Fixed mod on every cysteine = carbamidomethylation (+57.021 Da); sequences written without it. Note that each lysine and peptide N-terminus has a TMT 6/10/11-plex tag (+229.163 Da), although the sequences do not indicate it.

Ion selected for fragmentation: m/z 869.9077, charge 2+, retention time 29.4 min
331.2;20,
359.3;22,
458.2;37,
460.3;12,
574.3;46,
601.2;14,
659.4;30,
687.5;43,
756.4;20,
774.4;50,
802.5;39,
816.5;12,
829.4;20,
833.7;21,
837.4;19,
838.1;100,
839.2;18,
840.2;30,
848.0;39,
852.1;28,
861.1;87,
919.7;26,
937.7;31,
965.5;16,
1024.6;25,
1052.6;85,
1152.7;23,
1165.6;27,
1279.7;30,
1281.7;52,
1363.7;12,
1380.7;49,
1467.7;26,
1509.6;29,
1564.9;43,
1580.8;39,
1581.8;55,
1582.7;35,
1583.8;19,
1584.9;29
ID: ETNISYSQEADD[Dehydrated]R
Probability correct: 0.80
Assigned peaks:
331.2;20 a1+,
359.3;22 b1+,
458.2;37 y4+,
460.3;12 b2+,
574.3;46 b3+,
601.2;14 unknown,
659.4;30 a4+,
687.5;43 b4+,
756.4;20 b5-H2O+,
774.4;50 b5+,
802.5;39 y7+,
816.5;12 unknown,
829.4;20 unknown,
833.7;21 unknown,
837.4;19 unknown,
838.1;100 unknown,
839.2;18 unknown,
840.2;30 unknown,
848.0;39 unknown,
852.1;28 unknown,
861.1;87 precursor-H2O++,
919.7;26 b6-H2O+,
937.7;31 b6+,
965.5;16 y8+,
1024.6;25 b7+,
1052.6;85 y9+,
1152.7;23 b8+,
1165.6;27 y10+,
1279.7;30 y11+,
1281.7;52 b9+,
1363.7;12 y12-NH3+,
1380.7;49 y12+,
1467.7;26 b11+,
1509.6;29 unknown,
1564.9;43 b12+,
1580.8;39 unknown,
1581.8;55 unknown,
1582.7;35 unknown,
1583.8;19 unknown,
1584.9;29 unknown

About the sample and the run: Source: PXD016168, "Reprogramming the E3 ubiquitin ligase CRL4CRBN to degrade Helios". This sample is of Homo sapiens origin. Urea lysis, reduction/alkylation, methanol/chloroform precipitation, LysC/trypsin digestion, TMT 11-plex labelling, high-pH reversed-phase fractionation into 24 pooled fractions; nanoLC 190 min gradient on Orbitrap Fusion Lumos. The sample: run type: fraction series; strain: Jurkat; material: cells; health: T-cell acute lymphoblastic leukemia cell line; time: 4 hours; tmt channels: vehicle (DMSO) x3, ALV1 1 µM, ALV2 1 µM; fraction: 21. Digestion: trypsin. Tandem mass spectra were obtained on Orbitrap Fusion Lumos by means of CID fragmentation. Low-resolution MS/MS; allow 0.5 m/z on fragment masses.